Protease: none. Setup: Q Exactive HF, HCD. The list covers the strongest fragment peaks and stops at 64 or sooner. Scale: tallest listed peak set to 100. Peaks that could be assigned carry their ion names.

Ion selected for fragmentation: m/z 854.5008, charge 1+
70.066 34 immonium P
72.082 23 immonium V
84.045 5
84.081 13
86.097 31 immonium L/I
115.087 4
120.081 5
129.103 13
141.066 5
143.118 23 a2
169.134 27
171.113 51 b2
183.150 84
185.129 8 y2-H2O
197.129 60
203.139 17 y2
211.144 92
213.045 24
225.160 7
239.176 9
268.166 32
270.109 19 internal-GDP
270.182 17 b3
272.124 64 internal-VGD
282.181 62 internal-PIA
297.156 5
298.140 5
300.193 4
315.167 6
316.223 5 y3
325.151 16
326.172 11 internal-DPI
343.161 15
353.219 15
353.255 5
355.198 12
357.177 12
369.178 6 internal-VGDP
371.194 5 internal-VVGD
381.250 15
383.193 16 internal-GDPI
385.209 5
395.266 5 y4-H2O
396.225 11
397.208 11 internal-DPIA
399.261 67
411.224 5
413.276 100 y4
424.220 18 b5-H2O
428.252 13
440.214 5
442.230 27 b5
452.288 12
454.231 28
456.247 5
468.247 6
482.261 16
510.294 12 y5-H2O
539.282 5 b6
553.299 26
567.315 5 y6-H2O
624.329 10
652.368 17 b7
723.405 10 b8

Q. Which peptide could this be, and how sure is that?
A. AVVGDPIAL
How sure: 99%

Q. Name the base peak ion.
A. The identity of the m/z 413.276 peak is y4: the last 4 residues (PIAL), charge 1+.

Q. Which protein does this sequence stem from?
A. Probable helicase with zinc finger domain (HELZ, P42694), residues 1046 to 1054.

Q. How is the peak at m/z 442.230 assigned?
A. At m/z 442.230 the ion is b5, which denotes the first 5 residues (AVVGD), charge 1+.

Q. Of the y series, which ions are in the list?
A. y2, y3 and y4.